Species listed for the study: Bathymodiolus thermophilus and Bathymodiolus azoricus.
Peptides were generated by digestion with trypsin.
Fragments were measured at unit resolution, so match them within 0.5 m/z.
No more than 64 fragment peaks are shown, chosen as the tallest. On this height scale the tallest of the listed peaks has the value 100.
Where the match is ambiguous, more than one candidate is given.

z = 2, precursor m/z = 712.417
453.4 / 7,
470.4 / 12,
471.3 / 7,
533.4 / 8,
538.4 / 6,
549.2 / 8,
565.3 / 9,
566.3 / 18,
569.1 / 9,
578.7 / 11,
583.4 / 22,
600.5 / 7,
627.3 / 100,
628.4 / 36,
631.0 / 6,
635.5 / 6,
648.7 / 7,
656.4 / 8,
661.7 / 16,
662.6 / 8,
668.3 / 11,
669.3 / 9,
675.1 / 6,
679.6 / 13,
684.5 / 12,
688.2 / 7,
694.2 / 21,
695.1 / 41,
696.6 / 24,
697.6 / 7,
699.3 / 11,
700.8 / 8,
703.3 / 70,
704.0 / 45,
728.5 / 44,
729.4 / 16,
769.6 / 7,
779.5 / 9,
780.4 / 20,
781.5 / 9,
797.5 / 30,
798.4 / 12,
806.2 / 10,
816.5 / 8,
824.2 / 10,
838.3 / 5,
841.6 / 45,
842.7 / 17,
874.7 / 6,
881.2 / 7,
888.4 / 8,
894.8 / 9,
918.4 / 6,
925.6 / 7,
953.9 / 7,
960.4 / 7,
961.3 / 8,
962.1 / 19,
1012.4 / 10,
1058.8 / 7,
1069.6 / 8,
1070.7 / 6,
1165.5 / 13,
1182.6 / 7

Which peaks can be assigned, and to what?
627.3 y6
728.5 y7
841.6 y8
1069.6 y10
470.4 b4
583.4 b5
696.6 b6
797.5 b7
453.4 b4-NH3
566.3 b5-NH3
679.6 b6-NH3
779.5 b7-H2O
769.6 a7
703.3 prec-H2O++
628.4 y6 isotope
697.6 b6 isotope
729.4 y7 isotope
798.4 b7 isotope
842.7 y8 isotope
1070.7 y10 isotope

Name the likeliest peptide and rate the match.
QIIDLLTPAGVQR - confident

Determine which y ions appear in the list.
y6, y7, y8 and y10.

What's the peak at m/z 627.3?
The ion at m/z 627.3 is y6, corresponding to the last 6 residues (PAGVQR), charge 1+.

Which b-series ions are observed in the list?
b4, b5, b6 and b7.